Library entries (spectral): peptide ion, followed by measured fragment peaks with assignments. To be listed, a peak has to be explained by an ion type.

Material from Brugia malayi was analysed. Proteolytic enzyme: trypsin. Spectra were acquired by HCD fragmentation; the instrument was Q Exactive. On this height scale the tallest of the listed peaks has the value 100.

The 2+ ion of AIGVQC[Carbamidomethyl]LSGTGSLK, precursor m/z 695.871
101.0714|16.4 [Imm-Q];
129.1025|64.6 [y1-H2O];
130.0865|15.8 [y1-NH3];
133.0432|14.1 [Imm-C(cam)];
147.1130|21.5 [y1];
157.0974|11.0 [internal GV];
157.1337|100.0 [a2];
159.0768|6.9 [internal GT];
171.1131|6.2 [internal IG];
173.1285|7.0 [internal LS-CO];
183.1129|6.0 [internal LS-H2O];
185.1287|51.1 [b2];
201.1236|10.6 [internal LS];
214.1552|13.1 [a3];
224.1393|10.8 [b3-H2O];
228.1344|7.2 [internal VQ];
242.1500|52.5 [b3];
246.1271|12.9 [internal C[Carbamidomethyl]L-CO];
260.1966|9.6 [y2];
274.1217|9.8 [internal C[Carbamidomethyl]L];
285.1559|9.4 [internal GVQ];
289.0967|7.8 [internal QC[Carbamidomethyl]];
313.2235|20.7 [a4];
341.2182|12.2 [b4];
347.2294|7.7 [y3];
404.2504|10.0 [y4];
505.2993|7.6 [y5];
516.7612|9.6 [y10-H2O 2+];
525.7665|7.9 [y10 2+];
562.3198|20.3 [y6];
603.8115|7.2 [y12 2+];
649.3521|36.1 [y7];
762.4364|21.6 [y8];
922.4673|39.8 [y9];
1033.5007|16.4 [y10-NH3];
1050.5258|32.5 [y10];
1206.6156|25.5 [y12]
Est. probability: 0.99